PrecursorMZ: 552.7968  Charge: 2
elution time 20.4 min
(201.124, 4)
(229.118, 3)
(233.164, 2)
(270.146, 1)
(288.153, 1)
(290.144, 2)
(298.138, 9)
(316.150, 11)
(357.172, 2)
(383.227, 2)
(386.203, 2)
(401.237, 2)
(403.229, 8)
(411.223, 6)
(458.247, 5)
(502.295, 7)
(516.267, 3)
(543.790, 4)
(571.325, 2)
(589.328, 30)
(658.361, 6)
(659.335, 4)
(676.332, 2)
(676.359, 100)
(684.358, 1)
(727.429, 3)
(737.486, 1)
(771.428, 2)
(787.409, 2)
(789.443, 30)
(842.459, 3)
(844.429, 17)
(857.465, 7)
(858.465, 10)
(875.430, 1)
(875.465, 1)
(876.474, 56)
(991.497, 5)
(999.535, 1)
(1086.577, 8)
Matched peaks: 290.144 (y2), 403.229 (y3), 502.295 (y4), 589.328 (y5), 676.359 (y6), 789.443 (y7), 876.474 (y8), 229.118 (b2), 316.150 (b3), 516.267 (b5), 386.203 (y3-NH3), 659.335 (y6-NH3), 771.428 (y7-H2O), 858.465 (y8-H2O), 298.138 (b3-H2O), 411.223 (b4-H2O), 684.358 (b7-H2O), 201.124 (a2), 288.153 (a3), 543.790 (parent-H2O^2), 401.237 (int LSLS)
Best candidate: DLSLSSVLDR, 0.99
Mods: none; Chemical formula: C46H81N13O18; Mass error: -2.9 ppm; Matched intensity: 81%; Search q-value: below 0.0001

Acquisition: Sample from Akkermansia muciniphila ATCC BAA-835. Conditions of this sample: strain: ATCC BAA-835; treatment: monoculture; medium: BHI base medium; material: cell pellet; time: 24 h. Peptides were generated by digestion with trypsin. The instrument was timsTOF Pro.